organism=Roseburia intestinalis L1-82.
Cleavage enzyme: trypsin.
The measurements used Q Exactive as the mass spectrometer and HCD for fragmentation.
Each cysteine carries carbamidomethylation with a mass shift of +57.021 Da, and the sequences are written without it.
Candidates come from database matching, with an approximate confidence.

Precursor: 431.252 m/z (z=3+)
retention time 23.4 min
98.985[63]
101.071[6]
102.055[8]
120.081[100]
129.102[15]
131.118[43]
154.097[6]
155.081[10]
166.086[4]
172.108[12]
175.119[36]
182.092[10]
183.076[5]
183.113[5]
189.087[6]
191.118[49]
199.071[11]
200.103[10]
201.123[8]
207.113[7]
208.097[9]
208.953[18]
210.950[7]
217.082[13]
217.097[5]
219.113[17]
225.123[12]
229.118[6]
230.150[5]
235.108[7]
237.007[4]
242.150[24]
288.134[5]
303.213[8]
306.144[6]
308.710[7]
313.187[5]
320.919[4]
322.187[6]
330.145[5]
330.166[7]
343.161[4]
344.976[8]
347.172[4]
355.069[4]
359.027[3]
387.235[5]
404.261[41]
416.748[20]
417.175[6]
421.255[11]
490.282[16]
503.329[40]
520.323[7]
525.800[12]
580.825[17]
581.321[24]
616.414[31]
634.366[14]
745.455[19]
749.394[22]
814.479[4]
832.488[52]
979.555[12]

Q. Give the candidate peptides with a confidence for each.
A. IQAFSELVTKR
Match probability: 0.99

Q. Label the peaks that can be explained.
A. imm. F 120.081 | y7 832.488 | internal AF-CO 191.118 | y3 404.261 | y4 503.329 | y1 175.119 | y5 616.414 | b2 242.150 | y10-NH3 2+ 581.321 | y7 2+ 416.748 | y6 745.455 | y10-H2O 2+ 580.825 | internal AF 219.113 | y8 2+ 490.282 | internal SE 217.082 | y9 2+ 525.800 | y8 979.555 | b2-NH3 225.123 | internal QA-CO 172.108 | internal SE-H2O 199.071 | internal QA 200.103 | y2 303.213 | imm. E 102.055 | internal VT 201.123 | internal FS-CO 207.113 | internal FS 235.108 | internal SEL 330.166 | y5 2+ 308.710 | imm. Q 101.071 | internal SE-CO 189.087 | internal AFS 306.144 | internal FS-H2O 217.097 | internal VT-H2O 183.113 | internal AFS-H2O 288.134 | y3-NH3 387.235 | b3 313.187 | internal TK 230.150 | internal QAF 347.172 | y7-H2O 814.479

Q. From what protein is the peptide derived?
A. HAD hydrolase, family IA, variant 1 (gph_1, C7G901), residues 197 to 207.